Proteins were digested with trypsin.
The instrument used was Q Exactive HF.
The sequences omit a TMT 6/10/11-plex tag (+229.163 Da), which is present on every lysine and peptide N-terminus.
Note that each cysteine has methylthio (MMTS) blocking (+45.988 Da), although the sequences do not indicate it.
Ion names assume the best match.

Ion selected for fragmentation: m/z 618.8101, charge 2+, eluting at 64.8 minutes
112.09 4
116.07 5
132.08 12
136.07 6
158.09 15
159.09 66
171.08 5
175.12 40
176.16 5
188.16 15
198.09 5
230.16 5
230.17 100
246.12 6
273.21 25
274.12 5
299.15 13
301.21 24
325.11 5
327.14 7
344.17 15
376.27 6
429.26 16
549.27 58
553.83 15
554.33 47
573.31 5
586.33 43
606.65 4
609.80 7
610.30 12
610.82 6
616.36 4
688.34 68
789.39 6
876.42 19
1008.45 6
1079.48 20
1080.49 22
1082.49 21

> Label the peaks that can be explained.
112.09: R-NH3 immonium, 158.09: y1-NH3, 159.09: W immonium, 175.12: y1, 230.17: intact tag, 246.12: int. SW-CO, 273.21: a1, 274.12: int. SW, 301.21: b1, 344.17: y2-NH3, 429.26: b2, 549.27: y4, 573.31: b4, 609.80: parent-H2O^2, 610.30: parent-NH3^2, 688.34: b5, 789.39: b6, 876.42: b7

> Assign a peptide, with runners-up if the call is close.
- AQSGDTSWR, 99%

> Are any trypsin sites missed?
Count: 0.

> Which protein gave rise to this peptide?
Nestin (Nes, P21263, Rattus norvegicus), residues 45 to 53.

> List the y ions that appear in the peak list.
y1 and y4.